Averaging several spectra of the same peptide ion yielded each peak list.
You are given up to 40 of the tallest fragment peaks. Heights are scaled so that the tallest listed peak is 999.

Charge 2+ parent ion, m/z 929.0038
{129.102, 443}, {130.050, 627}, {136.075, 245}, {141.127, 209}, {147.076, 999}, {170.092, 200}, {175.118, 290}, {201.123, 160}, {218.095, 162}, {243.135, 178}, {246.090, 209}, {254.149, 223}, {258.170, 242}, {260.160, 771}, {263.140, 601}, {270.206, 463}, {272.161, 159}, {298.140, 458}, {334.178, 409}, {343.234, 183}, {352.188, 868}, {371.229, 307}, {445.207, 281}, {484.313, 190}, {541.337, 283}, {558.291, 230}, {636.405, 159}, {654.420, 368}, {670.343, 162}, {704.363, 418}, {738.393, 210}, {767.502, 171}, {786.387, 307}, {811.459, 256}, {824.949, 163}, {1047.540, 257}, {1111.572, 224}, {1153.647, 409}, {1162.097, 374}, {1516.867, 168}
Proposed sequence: LSAVLGLLEQEPEAFLQ
ID confidence: near certain, 99%
Calculated mass: 1855.9931 Da | Share of listed intensity explained: 50% | Cleavages seen: 10 of 16 | Protein: Cysteine--tRNA ligase (cysS, P21888) | Residues: 387-403 | Species: Escherichia coli
Interpreted peaks: {"147.076": "y_1", "260.160": "y_2", "130.050": "y_1-NH3", "298.140": "int(PEA)", "704.363": "y_6", "1153.647": "b_11", "654.420": "b_7", "371.229": "b_4", "541.337": "b_6", "445.207": "int(PEAF)", "558.291": "int(PEAFL)", "254.149": "b_3-H2O", "484.313": "b_5", "343.234": "a_4", "243.135": "y_2-NH3", "767.502": "b_8", "201.123": "b_2", "636.405": "b_7-H2O", "272.161": "b_3"}

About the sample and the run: Organism(s): Escherichia coli. Ion dissociation was performed by HCD.